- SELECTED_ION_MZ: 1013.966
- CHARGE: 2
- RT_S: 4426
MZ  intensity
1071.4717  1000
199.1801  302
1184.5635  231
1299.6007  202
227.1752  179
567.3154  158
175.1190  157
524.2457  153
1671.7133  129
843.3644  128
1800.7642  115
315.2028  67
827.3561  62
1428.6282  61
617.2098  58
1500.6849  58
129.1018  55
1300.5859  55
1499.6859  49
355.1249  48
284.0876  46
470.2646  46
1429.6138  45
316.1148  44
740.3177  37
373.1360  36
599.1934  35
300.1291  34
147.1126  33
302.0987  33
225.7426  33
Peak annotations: y1 +R (175.1190), y4 +YAD (524.2457), y6 +TD (740.3177), y7 +S (827.3561), y9 +PF (1071.4717), y10 +L (1184.5635), y11 +D (1299.6007), y12 +E (1428.6282), y13 +A (1499.6859), y15 +GD (1671.7133), y16 +E (1800.7642), b2 +II (227.1752), b8 (843.3644), a2 (199.1801), internal-EGD-H2O (284.0876), internal-EGD (302.0987), internal-DAE (316.1148), internal-EGDA (373.1360), y13 M+1 (1500.6849)
Best match: IIEGDAEDLPFSTDYADR - firm, 99%
Modifications: none | Source protein: MPBQ/MBSQ family SAM-binding methyltransferase profile domain-containing protein (LOC101267644, A0A3Q7I639) | Protein positions: 163-180 | Taxon: Solanum lycopersicum | Residues whose order the peaks leave open: G4-D5, P10-F11, T13-D14, Y15-D17

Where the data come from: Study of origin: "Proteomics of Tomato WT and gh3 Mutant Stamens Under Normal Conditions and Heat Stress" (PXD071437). Organism of origin: Solanum lycopersicum. The sample: strain: Micro-Tom; material: stamens from 10 mm floral buds. Enzymatic digestion was performed using trypsin. Measured on Q Exactive.